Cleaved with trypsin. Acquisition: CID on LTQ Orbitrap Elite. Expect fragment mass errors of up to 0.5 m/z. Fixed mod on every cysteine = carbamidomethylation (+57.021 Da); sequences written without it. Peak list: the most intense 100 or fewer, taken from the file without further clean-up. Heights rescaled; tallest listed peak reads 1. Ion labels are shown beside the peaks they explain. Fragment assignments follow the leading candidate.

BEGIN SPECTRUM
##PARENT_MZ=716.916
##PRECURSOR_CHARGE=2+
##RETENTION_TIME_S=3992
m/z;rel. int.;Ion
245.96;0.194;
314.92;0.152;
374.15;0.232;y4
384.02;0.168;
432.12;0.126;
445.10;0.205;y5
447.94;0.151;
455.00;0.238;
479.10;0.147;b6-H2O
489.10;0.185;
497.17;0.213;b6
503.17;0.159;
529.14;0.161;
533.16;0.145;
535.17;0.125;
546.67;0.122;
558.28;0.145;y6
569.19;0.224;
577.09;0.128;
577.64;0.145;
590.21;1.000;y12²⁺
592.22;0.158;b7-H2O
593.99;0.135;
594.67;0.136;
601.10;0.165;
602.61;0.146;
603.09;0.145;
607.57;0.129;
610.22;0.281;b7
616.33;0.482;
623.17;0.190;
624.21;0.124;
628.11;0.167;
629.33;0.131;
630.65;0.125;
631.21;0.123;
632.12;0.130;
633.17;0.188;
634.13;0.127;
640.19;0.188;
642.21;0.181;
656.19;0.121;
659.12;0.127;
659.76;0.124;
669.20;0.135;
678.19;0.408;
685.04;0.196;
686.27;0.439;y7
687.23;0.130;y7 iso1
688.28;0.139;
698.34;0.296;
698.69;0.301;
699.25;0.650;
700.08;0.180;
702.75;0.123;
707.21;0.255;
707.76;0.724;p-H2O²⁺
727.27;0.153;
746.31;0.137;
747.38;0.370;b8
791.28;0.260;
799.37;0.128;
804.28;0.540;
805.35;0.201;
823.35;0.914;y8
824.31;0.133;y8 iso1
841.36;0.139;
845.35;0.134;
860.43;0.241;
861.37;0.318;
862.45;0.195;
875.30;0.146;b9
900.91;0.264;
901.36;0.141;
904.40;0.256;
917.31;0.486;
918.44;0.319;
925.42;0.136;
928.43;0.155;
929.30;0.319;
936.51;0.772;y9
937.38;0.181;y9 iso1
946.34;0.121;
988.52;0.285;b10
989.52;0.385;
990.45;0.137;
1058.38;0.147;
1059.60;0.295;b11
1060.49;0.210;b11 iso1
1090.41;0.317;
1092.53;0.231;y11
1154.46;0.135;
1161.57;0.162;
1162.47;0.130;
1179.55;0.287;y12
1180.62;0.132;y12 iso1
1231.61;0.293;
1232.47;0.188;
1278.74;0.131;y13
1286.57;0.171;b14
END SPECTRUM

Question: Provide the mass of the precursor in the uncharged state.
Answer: That works out to 1431.817 Da: (m/z − 1.00728) × 2.

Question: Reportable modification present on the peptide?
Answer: No.

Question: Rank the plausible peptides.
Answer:
#1 GPVSGVIHQLAGGLK [99%]